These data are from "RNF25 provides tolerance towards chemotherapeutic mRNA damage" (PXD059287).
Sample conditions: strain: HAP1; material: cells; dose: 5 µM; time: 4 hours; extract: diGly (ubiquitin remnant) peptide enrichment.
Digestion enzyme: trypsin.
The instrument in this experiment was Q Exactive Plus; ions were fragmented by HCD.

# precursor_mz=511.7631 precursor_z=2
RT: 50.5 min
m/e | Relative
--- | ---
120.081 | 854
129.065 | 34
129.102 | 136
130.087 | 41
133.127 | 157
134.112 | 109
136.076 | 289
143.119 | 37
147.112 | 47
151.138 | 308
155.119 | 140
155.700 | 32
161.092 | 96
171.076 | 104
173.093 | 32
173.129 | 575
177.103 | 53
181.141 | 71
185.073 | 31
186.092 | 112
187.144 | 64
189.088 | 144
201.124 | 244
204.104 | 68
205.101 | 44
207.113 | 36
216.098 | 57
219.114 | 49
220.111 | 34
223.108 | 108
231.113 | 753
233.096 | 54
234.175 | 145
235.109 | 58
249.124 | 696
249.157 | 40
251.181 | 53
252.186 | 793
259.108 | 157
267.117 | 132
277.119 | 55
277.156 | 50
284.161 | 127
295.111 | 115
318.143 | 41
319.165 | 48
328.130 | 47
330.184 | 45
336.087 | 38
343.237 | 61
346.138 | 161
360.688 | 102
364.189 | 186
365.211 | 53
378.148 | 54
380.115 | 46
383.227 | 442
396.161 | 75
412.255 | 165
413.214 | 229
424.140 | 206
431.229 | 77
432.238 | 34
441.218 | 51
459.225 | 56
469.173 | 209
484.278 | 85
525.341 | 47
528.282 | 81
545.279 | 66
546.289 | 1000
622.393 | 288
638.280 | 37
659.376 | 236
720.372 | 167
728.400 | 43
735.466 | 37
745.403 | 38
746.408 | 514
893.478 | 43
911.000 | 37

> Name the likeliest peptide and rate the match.
EFSIYMTK(+4) 99%

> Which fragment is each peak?
y1+ (151.14); y2+ (252.19); y3+ (383.23); y4+ (546.29); y5+ (659.38); y6+ (746.41); y7+ (893.48); b2+ (277.12); y1-H2O+ (133.13); y1-NH3+ (134.11); y2-H2O+ (234.18); y4-H2O+ (528.28); y6-H2O+ (728.40); b2-H2O+ (259.11); b3-H2O+ (346.14); b4-H2O+ (459.23); a2+ (249.12); int SI-CO (173.13); int SI (201.12); int MT-CO (205.10); int FS-CO (207.11); int MT (233.10); int FS (235.11); int YM-CO (267.12); int IY (277.16); int YM (295.11); int SIY (364.19); int YMT-H2O (378.15); int YMT (396.16); imm. F (120.08); imm. Y (136.08)

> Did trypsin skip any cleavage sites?
No.

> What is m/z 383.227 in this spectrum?
m/z 383.227 is labelled y3+, which refers to the last 3 residues (MTK), charge 1+.

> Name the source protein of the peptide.
Aspartate aminotransferase, mitochondrial (GOT2, P00505), residues 397 to 404.